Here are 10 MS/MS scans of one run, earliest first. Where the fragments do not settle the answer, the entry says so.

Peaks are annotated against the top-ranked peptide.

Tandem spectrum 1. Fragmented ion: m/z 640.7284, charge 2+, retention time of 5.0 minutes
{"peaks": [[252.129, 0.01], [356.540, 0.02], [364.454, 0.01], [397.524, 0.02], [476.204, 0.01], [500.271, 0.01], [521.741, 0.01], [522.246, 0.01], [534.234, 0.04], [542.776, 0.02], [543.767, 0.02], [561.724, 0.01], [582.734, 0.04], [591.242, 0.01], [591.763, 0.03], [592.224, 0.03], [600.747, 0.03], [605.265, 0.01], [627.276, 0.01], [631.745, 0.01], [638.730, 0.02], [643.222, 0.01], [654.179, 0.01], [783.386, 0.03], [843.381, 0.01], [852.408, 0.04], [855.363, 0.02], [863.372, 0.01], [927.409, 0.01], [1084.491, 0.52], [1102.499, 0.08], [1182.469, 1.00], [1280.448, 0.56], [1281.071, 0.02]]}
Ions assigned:
  1280.45 precursor
  852.41 y7-H3PO4
  783.39 y6
  654.18 b4
  627.28 y5
ID: S[Phospho]YS[Phospho]REHEGR - 65%; alternatively S[Phospho]Y[Phospho]SREHEGR - 10%; alternatively SY[Phospho]S[Phospho]REHEGR - 10%
Source protein: Dual specificity protein kinase CLK3 (CLK3, P49761)

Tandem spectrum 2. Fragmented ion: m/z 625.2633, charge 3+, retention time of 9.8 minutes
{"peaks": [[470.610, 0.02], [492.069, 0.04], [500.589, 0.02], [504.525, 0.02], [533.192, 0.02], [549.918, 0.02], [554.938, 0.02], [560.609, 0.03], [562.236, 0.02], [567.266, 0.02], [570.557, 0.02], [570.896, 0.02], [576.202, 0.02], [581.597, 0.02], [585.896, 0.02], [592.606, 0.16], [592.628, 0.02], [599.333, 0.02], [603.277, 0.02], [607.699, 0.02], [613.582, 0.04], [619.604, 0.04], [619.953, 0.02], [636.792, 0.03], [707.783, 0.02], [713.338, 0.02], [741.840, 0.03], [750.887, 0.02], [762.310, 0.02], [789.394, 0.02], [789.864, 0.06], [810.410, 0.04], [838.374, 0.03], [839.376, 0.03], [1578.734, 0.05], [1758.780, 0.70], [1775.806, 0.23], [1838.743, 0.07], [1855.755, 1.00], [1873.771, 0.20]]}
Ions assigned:
  1873.77 precursor
  592.61 precursor-H3PO4+++
  789.86 y15++
  1578.73 y15
  810.41 y8
  567.27 y10++
ID: QS[Phospho]PGPGHRS[Phospho]PDSGHVAK - 60%

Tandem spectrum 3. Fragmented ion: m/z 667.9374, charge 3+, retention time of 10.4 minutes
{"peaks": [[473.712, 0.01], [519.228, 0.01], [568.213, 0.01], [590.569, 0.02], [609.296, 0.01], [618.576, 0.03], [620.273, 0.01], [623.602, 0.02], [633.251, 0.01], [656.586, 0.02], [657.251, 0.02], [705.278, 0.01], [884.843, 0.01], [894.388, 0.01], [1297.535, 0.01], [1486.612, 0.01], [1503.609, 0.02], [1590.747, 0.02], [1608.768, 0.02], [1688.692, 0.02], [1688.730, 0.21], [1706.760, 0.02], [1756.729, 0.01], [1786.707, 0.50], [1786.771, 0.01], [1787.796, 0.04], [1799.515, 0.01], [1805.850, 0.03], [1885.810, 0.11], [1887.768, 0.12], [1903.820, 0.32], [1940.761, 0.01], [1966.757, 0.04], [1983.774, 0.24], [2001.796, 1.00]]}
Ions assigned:
  2001.80 precursor
  1688.73 y14-H2O
  1887.77 y15
  1706.76 y14
  1503.61 b13-H3PO4
  1608.77 y14-H3PO4
  705.28 y5
  1297.54 b11
  620.27 y10-H2O++
  568.21 y4
  473.71 y7++
ID: NT[Phospho]PSQHSHSIQHS[Phospho]PER - 30%; alternatively NTPSQHS[Phospho]HSIQHS[Phospho]PER - 25%; alternatively NTPSQHSHS[Phospho]IQHS[Phospho]PER - 25%; alternatively NTPS[Phospho]QHSHSIQHS[Phospho]PER - 10%
Source protein: Bcl-2-associated transcription factor 1 (BCLAF1, Q9NYF8)

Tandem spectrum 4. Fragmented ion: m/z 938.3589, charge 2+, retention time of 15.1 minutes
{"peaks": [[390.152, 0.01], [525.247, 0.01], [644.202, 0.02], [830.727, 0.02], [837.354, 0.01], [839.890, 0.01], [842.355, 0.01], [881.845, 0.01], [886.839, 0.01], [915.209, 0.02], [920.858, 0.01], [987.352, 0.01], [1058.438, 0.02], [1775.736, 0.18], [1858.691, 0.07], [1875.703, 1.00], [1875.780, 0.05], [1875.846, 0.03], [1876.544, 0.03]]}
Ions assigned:
  1875.70 precursor
  644.20 y5
  1058.44 b11
  842.36 b9
  525.25 b6
ID: GGHSSVSTESESSSFHS[Phospho]S - 20%; alternatively GGHSSVSTESESSS[Phospho]FHSS - 15%; alternatively GGHSSVSTESESSSFHSS[Phospho] - 15%; alternatively GGHSSVSTESESS[Phospho]SFHSS - 5%

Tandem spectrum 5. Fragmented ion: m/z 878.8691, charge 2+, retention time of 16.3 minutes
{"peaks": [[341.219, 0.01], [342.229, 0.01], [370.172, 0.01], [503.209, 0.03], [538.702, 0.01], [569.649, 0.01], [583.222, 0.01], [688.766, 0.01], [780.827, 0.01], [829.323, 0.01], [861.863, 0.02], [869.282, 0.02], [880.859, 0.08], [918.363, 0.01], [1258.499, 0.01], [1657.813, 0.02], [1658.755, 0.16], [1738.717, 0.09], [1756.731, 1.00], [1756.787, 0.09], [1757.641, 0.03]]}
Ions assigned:
  1756.73 precursor
  341.22 y3
ID: SRS[Phospho]PGSPVGEGTGS[Phospho]PPK - 15%; alternatively SRSPGS[Phospho]PVGEGTGS[Phospho]PPK - 15%; alternatively S[Phospho]RSPGSPVGEGTGS[Phospho]PPK - 10%; alternatively SRS[Phospho]PGS[Phospho]PVGEGTGSPPK - 5%

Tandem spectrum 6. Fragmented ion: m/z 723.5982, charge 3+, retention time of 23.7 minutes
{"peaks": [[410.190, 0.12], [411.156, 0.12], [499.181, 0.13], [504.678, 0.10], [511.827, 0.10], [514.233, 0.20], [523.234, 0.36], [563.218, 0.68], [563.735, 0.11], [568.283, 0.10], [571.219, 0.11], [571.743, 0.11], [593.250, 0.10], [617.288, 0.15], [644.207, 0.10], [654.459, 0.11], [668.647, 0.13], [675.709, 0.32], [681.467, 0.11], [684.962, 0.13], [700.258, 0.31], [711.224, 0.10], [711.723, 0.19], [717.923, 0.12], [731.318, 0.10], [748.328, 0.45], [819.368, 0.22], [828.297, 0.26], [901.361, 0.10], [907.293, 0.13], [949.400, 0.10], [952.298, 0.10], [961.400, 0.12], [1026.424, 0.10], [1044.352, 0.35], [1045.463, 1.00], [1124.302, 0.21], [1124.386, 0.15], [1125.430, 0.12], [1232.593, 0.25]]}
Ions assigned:
  1045.46 y9
  748.33 y6
  523.23 y9++
  675.71 b12++
  819.37 y7
  1124.30 b10
  514.23 y9-H2O++
  617.29 y5
  717.92 precursor-NH3+++
  410.19 y7++
  571.74 y10-H2O++
  711.22 b13++
ID: HSC[Carbamidomethyl]S[Phospho]PMGDGDPEAMEESPR - 45%; alternatively HS[Phospho]C[Carbamidomethyl]SPMGDGDPEAMEESPR - 10%

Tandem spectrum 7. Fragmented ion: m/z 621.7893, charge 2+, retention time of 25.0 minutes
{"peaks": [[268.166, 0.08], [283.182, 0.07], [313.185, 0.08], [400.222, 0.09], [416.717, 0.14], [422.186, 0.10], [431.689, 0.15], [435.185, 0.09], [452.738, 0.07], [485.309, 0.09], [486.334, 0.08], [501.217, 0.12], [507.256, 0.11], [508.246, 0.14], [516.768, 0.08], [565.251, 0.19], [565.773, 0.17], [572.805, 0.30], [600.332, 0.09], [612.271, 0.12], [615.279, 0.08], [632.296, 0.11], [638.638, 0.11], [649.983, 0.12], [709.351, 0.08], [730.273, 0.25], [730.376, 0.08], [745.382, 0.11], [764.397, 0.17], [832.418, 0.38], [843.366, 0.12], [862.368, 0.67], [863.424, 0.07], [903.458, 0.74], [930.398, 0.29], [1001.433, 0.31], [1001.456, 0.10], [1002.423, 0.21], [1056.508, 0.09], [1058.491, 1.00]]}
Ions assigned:
  903.46 y9-H3PO4
  832.42 y8-H3PO4
  1001.43 y9
  572.81 precursor-H3PO4++
  930.40 y8
  730.27 y6
  565.25 y10++
  416.72 y8-H3PO4++
  843.37 y7
  501.22 y9++
  632.30 y6-H3PO4
  745.38 y7-H3PO4
  422.19 y7++
  600.33 b6
  400.22 b4
  313.19 b3
ID: LQASLSSS[Phospho]DVR - 50%; alternatively LQASLSS[Phospho]SDVR - 30%; alternatively LQASLS[Phospho]SSDVR - 20%
Source protein: Protein Shroom2 (SHROOM2, Q13796)

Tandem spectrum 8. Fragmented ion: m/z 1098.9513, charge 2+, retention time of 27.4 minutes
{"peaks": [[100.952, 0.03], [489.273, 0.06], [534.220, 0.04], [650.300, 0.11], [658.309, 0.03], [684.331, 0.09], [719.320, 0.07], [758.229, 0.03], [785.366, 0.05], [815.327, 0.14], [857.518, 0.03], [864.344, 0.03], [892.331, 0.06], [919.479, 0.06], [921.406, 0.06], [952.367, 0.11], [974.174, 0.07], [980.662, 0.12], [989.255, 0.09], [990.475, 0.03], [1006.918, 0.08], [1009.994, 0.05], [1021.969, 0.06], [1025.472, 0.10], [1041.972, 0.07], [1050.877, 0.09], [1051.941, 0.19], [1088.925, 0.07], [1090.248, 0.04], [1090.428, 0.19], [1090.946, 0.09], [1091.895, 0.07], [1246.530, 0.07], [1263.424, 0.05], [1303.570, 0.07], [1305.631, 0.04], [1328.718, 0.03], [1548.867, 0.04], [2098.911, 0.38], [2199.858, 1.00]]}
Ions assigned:
  1090.43 precursor-NH3++
  952.37 y7
  785.37 y6
  534.22 b5
  864.34 b8
ID: ADEFADQSPGNLS[Phospho]SSS[Phospho]LRR - 20%; alternatively ADEFADQSPGNLS[Phospho]SS[Phospho]SLRR - 15%; alternatively ADEFADQSPGNLS[Phospho]S[Phospho]SSLRR - 10%

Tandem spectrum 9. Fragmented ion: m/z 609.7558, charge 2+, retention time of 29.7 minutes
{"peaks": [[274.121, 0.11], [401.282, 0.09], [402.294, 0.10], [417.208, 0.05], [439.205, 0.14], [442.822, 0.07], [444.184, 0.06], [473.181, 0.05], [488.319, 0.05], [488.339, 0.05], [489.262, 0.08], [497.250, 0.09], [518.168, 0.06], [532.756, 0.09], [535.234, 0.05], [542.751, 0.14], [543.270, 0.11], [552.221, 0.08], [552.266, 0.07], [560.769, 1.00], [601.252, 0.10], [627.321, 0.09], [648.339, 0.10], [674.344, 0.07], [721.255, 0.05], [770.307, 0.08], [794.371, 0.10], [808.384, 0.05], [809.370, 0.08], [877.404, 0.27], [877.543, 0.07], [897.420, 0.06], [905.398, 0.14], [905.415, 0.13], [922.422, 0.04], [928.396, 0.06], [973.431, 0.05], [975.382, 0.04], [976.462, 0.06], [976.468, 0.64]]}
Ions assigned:
  560.77 precursor-H3PO4++
  976.47 y8-H3PO4
  877.40 y7-H3PO4
  439.21 y7-H3PO4++
  648.34 y5
  601.25 precursor-NH3++
  401.28 y3
  473.18 b5-H3PO4
  488.32 y4
  808.38 y6
  975.38 y7
ID: GSVS[Phospho]C[Carbamidomethyl]C[Carbamidomethyl]SLLR - 99%
Error: +3.0 ppm | Bonds covered: 5 of 9 | Source protein: PAS domain-containing serine/threonine-protein kinase (PASK, Q96RG2)

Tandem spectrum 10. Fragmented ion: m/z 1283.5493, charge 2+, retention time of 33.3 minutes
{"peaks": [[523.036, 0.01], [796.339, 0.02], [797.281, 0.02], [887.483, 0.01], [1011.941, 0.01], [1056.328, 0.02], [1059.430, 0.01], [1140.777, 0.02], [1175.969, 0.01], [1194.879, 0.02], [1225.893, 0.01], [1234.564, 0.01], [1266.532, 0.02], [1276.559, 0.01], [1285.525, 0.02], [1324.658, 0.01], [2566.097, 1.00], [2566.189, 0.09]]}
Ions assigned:
  2566.10 precursor
  1324.66 y12
  1234.56 precursor-H3PO4++
ID: T[Phospho]PQPC[Carbamidomethyl]SRPAS[Phospho]PEPELLPEADSK - 30%; alternatively TPQPC[Carbamidomethyl]S[Phospho]RPAS[Phospho]PEPELLPEADSK - 10%; alternatively T[Phospho]PQPC[Carbamidomethyl]S[Phospho]RPASPEPELLPEADSK - 5%

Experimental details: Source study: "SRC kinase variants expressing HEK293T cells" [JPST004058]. The sample is from Homo sapiens. HEK293T cells expressing GFP-fused SRC kinase domain variants were compared with GFP-only control cells. Phosphopeptides were enriched and analysed by phosphoproteomics to study the effects of the variants. Recorded for this sample: strain: HEK293T; material: cell lysate; extract: TiO2 phosphopeptide enrichment. Proteins were digested with trypsin.